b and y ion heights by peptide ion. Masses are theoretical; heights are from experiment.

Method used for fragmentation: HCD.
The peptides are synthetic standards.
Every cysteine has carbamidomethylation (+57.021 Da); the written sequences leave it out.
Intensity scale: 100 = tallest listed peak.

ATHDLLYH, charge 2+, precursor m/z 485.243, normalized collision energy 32
[156.077,100.00] y1,
[173.092,5.00] b2,
[310.151,6.00] b3,
[319.140,27.00] y2,
[399.201,52.98] y6²⁺,
[425.178,17.00] b4,
[432.224,8.00] y3,
[449.725,13.00] y7²⁺,
[538.262,16.00] b5,
[545.308,8.00] y4,
[651.346,12.00] b6,
[660.335,23.00] y5,
[797.394,9.00] y6,
[814.409,3.00] b7

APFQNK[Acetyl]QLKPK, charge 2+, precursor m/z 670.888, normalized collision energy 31
[147.113,11.00] y1,
[169.097,21.00] b2,
[244.166,100.00] y2,
[316.166,6.00] b3,
[372.261,18.99] y3,
[444.224,7.00] b4,
[485.345,5.00] y4,
[513.309,5.00] y8²⁺,
[558.267,6.00] b5,
[586.843,18.01] y9²⁺,
[597.835,2.00] b10²⁺,
[613.403,6.00] y5,
[635.369,64.99] y10²⁺,
[728.373,9.00] b6,
[783.509,8.00] y6,
[856.431,13.00] b7,
[897.552,21.00] y7,
[969.515,15.00] b8,
[1025.610,18.01] y8,
[1097.610,15.00] b9,
[1172.679,23.00] y9

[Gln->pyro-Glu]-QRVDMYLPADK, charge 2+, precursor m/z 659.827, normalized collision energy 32
[147.113,26.00] y1,
[262.140,42.99] y2,
[268.140,7.00] b2,
[333.177,10.00] y3,
[388.673,2.00] b6²⁺,
[430.230,100.00] y4,
[482.236,22.00] b4,
[543.314,8.00] y5,
[613.276,14.00] b5,
[706.377,3.00] y6,
[776.340,42.99] b6,
[837.417,6.00] y7,
[889.424,89.99] b7,
[952.444,2.00] y8,
[986.476,2.00] b8,
[1051.513,2.00] y9,
[1057.514,16.00] b9,
[1172.541,23.00] b10

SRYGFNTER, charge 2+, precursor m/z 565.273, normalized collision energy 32
[175.119,77.78] y1,
[244.140,22.22] b2,
[666.321,11.11] y5,
[723.342,55.57] y6,
[725.337,22.22] b6,
[826.384,11.11] b7,
[886.405,100.00] y7,
[955.427,44.43] b8

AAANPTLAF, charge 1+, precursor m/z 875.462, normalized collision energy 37
[143.081,100.00] b2,
[166.086,21.00] y1,
[214.119,68.02] b3,
[237.123,43.99] y2,
[328.162,72.02] b4,
[350.207,9.00] y3,
[425.214,13.00] b5,
[451.255,6.00] y4,
[526.262,12.00] b6,
[548.308,31.01] y5,
[639.346,8.00] b7,
[710.383,3.00] b8

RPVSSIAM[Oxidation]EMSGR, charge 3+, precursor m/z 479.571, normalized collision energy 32
[175.119,11.00] y1,
[232.140,11.00] y2,
[254.161,2.00] b2,
[319.172,50.98] y3,
[320.692,3.00] b6²⁺,
[353.230,6.00] b3,
[356.211,13.00] b7²⁺,
[363.649,9.00] y6²⁺,
[399.168,2.00] y7²⁺,
[429.729,3.00] b8²⁺,
[440.262,5.00] b4,
[450.213,66.02] y4,
[527.294,87.99] b5,
[579.255,100.00] y5,
[640.378,87.99] b6,
[711.415,79.00] b7,
[726.291,30.00] y6,
[797.328,17.00] y7,
[858.450,9.00] b8,
[987.493,7.00] b9

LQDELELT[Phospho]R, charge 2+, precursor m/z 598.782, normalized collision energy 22
[175.119,4.00] y1,
[242.150,60.99] b2,
[356.133,3.00] y2,
[357.177,10.00] b3,
[469.217,7.00] y3,
[486.219,10.00] b4,
[542.240,16.00] y8²⁺,
[711.344,15.00] y5,
[728.346,6.00] b6,
[840.386,10.00] y6,
[841.430,4.00] b7,
[955.413,100.00] y7,
[1083.472,2.00] y8

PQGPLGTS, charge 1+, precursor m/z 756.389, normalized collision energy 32
[226.119,45.00] b2,
[264.119,8.00] y3,
[283.140,34.01] b3,
[474.256,54.00] y5,
[493.277,28.00] b5,
[531.277,100.00] y6,
[550.298,16.00] b6,
[651.346,16.00] b7,
[659.336,15.00] y7